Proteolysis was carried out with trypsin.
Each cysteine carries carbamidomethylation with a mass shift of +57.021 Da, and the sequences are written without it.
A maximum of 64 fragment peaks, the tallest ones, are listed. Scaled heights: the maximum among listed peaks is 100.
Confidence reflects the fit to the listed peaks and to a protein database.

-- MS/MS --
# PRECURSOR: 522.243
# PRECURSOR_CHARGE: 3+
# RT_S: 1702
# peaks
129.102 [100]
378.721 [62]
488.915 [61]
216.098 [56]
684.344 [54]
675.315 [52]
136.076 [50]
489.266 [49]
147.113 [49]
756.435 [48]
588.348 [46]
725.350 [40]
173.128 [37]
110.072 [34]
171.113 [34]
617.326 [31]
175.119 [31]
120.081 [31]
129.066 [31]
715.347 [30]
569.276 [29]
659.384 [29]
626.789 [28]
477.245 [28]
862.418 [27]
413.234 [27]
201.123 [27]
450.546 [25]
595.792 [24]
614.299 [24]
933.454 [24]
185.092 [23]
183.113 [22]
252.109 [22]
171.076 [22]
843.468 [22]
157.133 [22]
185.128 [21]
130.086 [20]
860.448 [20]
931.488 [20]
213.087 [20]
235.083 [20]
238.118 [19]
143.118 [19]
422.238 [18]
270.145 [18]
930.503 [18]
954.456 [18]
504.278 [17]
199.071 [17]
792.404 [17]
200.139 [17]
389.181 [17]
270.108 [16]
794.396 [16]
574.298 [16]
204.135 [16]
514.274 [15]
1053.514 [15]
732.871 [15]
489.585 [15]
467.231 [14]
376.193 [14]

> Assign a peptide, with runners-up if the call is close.
TNPDGFAFTHSTNR
Confidence: secure, 99%
Close rivals: none found

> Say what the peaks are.
110.072 imm. H, 120.081 imm. F, 175.119 y1, 199.071 b2-NH3, 216.098 b2, 270.108 int PDG, 450.546 y12+++, 467.231 y8++, 477.245 y4, 569.276 y10++, 614.299 y5, 626.789 y11++, 675.315 y12++, 715.347 y6, 862.418 y7, 933.454 y8